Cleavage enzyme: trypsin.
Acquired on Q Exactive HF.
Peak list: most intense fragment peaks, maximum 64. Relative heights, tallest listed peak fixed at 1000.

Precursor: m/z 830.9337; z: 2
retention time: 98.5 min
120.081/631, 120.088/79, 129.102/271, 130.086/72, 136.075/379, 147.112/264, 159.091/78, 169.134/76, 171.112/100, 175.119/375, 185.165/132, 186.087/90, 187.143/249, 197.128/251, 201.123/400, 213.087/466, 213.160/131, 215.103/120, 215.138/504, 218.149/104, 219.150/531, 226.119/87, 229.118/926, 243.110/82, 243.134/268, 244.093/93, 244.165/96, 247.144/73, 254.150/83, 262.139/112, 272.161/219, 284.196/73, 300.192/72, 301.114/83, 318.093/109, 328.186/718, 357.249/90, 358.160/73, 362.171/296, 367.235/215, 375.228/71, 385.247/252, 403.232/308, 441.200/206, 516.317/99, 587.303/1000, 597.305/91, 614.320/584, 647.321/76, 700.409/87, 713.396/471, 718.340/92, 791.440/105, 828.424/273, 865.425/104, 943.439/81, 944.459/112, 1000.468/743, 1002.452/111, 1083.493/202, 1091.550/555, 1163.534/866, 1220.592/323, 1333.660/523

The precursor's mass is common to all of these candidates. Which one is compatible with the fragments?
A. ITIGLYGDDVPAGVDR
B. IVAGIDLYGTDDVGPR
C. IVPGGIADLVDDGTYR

A, sequence ITIGLYGDDVPAGVDR. How many b and y ions match? 10 for A, 3 for B and 3 for C.

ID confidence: 99%
Labelled peaks:
1163.534: y11
1000.468: y10
614.320: y6
1333.660: y13
215.138: b2
713.396: y7
136.075: immonium Y
175.119: y1
828.424: y8
385.247: b4
197.128: b2-H2O
187.143: a2
272.161: TIG internal
367.235: b4-H2O
597.305: y6-NH3
357.249: a4
226.119: PAG internal
700.409: b7-H2O
254.150: TIG-H2O internal
943.439: y9
284.196: IGL internal